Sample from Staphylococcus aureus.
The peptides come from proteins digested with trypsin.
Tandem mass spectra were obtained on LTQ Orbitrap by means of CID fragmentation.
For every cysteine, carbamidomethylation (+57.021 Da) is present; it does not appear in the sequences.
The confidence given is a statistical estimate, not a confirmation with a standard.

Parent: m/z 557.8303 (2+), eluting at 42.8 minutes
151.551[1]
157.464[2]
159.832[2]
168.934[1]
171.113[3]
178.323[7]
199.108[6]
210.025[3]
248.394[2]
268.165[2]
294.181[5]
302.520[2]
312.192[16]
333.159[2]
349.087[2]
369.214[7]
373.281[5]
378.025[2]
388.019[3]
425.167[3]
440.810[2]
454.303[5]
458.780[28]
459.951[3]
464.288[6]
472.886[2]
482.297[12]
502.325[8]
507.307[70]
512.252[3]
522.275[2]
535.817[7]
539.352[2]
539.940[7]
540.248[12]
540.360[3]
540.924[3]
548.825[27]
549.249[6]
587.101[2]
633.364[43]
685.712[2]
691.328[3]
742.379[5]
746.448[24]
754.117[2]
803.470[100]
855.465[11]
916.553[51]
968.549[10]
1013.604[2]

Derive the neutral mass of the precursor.
Applying (m/z − 1.00728) × 2 yields 1113.646 Da.

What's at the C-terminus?
That is lysine (K).

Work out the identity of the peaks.
171.113 (a2), 199.108 (b2), 268.165 (internal PLG), 294.181 (b3-H2O), 312.192 (b3), 369.214 (b4), 373.281 (y3), 454.303 (a5), 458.780 (y8(2+)), 464.288 (b5-H2O), 482.297 (b5), 502.325 (y4), 507.307 (y9(2+)), 548.825 (parent-H2O(2+)), 633.364 (y5), 742.379 (b7), 746.448 (y6), 803.470 (y7), 855.465 (b8), 916.553 (y8), 968.549 (b9), 1013.604 (y9)

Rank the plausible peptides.
1. TPLGIMEILK (confidence 0.99)